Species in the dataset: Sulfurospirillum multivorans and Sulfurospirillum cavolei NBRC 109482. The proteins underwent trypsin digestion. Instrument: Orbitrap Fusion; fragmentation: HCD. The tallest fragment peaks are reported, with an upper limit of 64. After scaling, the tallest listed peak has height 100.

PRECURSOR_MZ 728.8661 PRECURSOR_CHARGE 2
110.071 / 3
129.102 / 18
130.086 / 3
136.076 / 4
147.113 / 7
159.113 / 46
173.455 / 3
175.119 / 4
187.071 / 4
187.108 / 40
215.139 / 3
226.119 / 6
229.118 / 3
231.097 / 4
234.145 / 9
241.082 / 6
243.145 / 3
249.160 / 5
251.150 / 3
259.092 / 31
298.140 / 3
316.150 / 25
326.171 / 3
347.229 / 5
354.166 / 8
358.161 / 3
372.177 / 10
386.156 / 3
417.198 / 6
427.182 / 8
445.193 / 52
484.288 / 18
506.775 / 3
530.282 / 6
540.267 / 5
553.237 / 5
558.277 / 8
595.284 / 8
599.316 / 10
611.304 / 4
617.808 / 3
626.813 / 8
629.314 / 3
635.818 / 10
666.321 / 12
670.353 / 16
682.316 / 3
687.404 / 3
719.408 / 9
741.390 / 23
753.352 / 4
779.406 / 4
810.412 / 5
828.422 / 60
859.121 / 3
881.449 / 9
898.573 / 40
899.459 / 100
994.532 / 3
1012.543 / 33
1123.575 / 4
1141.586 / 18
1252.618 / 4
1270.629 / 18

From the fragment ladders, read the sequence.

The precursor, m/z 728.8661 with charge state 2+, has neutral mass 1455.718 Da.

The y-ion series, read from the C-terminus, with a start of 19.018 (water plus a proton):
y1 147.113: +128.095 = K
y2 234.145: +87.032 = S
y3 347.229: +113.084 = L/I
y4 484.288: +137.059 = H
y5 599.316: +115.028 = D
y6 670.353: +71.037 = A
y7 741.390: +71.037 = A
y8 828.422: +87.032 = S
y9 899.459: +71.037 = A
y10 1012.543: +113.084 = L/I
y11 1141.586: +129.043 = E
y12 1270.629: +129.043 = E
From: last y ion; to: whole peptide (MH+); difference: 186.10 = possibly W, or S + V (order not shown)

From the N-terminus, the b series, with one proton (1.007) as its origin:
b2 187.108: +186.101 = possibly S + V (order not shown)
b3 316.150: +129.042 = E
b4 445.193: +129.043 = E
b5 558.277: +113.084 = L/I
b6 629.314: +71.037 = A

Together the steps give (186.101 Da)EELASAADHLSK, with each open stretch written as its mass. Mass does not tell L from I, so L stands for either.

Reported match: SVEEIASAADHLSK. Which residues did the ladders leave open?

Gap 186.101 -> SV (186.100)
The peptide's calculated mass is 1455.721 Da.

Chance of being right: 99%
Peak labels: 899.459 [y9] | 828.422 [y8] | 445.193 [b4] | 159.113 [a2] | 187.108 [b2] | 1012.543 [y10] | 259.092 [internal-EE] | 316.150 [b3] | 741.390 [y7] | 484.288 [y4] | 129.102 [y1-H2O] | 1141.586 [y11] | 1270.629 [y12] | 670.353 [y6] | 635.818 [y12^2] | 372.177 [internal-EEI] | 599.316 [y5] | 234.145 [y2] | 881.449 [y9-H2O] | 558.277 [b5] | 427.182 [b4-H2O] | 626.813 [y12-H2O^2] | 354.166 [internal-EEI-H2O] | 147.113 [y1] | 417.198 [a4] | 241.082 [internal-EE-H2O] | 530.282 [a5] | 540.267 [b5-H2O] | 810.412 [y8-H2O] | 347.229 [y3] | 1252.618 [y12-H2O] | 1123.575 [y11-H2O] | 231.097 [internal-EE-CO] | 187.071 [internal-AD] | 611.304 [b6-H2O] | 506.775 [y10^2] | 130.086 [y1-NH3] | 994.532 [y10-H2O] | 358.161 [internal-VEE] | 298.140 [b3-H2O] | 629.314 [b6] | 251.150 [internal-HL] | 229.118 [internal-VE] | 110.071 [Imm-H]